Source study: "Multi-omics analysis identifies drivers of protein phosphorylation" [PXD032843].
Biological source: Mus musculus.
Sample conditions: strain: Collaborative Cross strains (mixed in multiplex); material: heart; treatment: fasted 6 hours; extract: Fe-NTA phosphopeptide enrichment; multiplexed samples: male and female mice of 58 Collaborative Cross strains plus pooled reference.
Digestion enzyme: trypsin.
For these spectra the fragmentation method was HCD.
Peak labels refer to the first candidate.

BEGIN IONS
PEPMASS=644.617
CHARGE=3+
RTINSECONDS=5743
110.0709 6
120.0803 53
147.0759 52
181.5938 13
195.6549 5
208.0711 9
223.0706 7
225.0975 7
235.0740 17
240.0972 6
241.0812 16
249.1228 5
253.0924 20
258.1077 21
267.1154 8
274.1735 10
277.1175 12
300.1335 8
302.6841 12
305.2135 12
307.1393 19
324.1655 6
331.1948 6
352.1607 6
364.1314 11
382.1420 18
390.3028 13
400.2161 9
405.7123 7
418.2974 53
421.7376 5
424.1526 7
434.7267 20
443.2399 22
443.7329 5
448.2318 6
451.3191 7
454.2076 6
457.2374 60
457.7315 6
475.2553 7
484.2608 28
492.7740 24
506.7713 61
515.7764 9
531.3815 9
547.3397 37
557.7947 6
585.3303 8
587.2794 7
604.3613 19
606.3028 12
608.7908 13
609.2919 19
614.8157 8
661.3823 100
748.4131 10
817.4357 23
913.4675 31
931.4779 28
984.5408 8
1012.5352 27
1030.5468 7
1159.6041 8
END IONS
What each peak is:
- y1 +Q, 147.08
- b1 +[+304.2071]-I, 418.30
- b2 +E, 547.34
- b3 +G, 604.36
- b4 +G, 661.38
- b5 +S, 748.41
- y2-H2O, 258.11
- b6-H3PO4, 817.44
- b7-H3PO4, 931.48
- b8-H3PO4, 1030.55
- a1, 390.30
- internal FSM[+15.9949]-H2O, 364.13
- internal FSM[+15.9949], 382.14
- internal M[+15.9949]FE, 424.15
- F immonium, 120.08
- cleaved tag, 305.21
Interpretation: [+304.2071]-IEGGSS[+79.9663]NVFSM[+15.9949]FEQ
ID confidence: good, 95%
PTMs: a TMTpro tag on the N-terminus, phosphorylation on S6 and oxidation on M11
Elemental formula: C74[13C]7H124N17[15N]2O31PS
Theoretical neutral mass: 1930.8345 Da
Intensity explained: 42%
Cleavages seen: 6 of 13
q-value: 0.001
Neutral mass: 1930.829 Da